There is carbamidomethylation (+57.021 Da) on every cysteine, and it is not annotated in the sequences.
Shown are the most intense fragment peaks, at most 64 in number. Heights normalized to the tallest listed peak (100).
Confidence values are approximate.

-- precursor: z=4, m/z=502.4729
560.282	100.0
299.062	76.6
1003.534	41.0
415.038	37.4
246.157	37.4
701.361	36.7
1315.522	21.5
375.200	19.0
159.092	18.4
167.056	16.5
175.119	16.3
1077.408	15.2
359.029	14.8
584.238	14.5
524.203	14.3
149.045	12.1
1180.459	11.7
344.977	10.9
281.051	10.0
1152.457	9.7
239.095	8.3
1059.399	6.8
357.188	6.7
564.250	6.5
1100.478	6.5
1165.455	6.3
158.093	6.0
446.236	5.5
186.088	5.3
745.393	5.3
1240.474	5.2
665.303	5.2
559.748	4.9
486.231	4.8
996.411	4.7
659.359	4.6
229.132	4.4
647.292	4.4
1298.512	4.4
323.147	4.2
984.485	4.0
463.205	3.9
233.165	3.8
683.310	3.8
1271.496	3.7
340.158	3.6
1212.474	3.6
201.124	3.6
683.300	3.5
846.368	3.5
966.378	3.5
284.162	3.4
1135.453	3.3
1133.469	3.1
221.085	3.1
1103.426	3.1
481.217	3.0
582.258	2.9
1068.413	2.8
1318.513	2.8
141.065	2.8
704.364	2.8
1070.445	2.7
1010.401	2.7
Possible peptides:
1. CAVLGGYFTTWCDTEAR (prob. 60%)
2. none of these (prob. 40%)
Measured neutral mass: 2005.862 Da
Assigned peaks:
y1: 175.119
y2: 246.157
y3: 375.200
y1-NH3: 158.093
y2-NH3: 229.132
y3-H2O: 357.188
immonium W: 159.092

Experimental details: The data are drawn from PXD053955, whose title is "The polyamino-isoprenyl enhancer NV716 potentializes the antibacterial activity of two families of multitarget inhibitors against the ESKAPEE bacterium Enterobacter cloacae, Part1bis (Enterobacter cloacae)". Species of origin: Enterobacter cloacae. The sample: strain: ATCC 23355; material: cell lysate; extract: streptavidin enrichment of click-labelled proteins. Enzyme: trypsin. Mass spectrometer used: Q Exactive Plus. Where isotope peaks gave a fragment's charge, it was converted to its singly charged m/z.